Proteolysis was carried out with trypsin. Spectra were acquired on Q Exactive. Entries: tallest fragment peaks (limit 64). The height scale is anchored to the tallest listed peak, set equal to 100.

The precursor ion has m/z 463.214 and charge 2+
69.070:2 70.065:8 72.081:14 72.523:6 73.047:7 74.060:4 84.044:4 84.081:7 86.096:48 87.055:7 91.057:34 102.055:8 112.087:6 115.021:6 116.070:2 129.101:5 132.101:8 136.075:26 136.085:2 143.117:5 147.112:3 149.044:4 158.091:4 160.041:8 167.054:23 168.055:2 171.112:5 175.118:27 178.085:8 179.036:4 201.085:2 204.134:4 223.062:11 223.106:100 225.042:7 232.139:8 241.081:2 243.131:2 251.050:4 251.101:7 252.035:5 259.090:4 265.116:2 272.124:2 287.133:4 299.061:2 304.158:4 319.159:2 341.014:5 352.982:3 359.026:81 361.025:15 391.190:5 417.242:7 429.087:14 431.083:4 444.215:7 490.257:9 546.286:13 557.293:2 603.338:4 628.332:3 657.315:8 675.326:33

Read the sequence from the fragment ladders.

The precursor, m/z 463.214 with charge state 2+, has neutral mass 924.413 Da.

y ions: C-terminus first, starting mass water plus a proton (19.018):
y1 175.118: +156.100 = R
y2 304.158: +129.040 = E
y3 417.242: +113.084 = L/I
y4 546.286: +129.044 = E
y5 675.326: +129.040 = E
From the last y ion to the intact peptide (MH+): 250.09 = possibly C + F, or S + Y

Result: [250.09]EELER, incomplete where a mass is shown. I and L are not distinguished.

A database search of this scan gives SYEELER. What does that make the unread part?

SY weighs 250.095, for the gap of 250.09.
Its calculated mass is 924.419 Da, and the precursor gives 924.413.

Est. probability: 98%
Identified fragments: {"immonium E-H2O": 84.044, "immonium L/I": 86.096, "immonium E": 102.055, "immonium R-NH3": 112.087, "immonium Y": 136.075, "y1-NH3": 158.091, "y1": 175.118, "a2": 223.106, "internal-EE-H2O": 241.081, "internal-EL": 243.131, "b2": 251.101, "internal-EE": 259.090, "y2-NH3": 287.133, "y2": 304.158, "y3": 417.242, "y4": 546.286, "y5-H2O": 657.315, "y5": 675.326}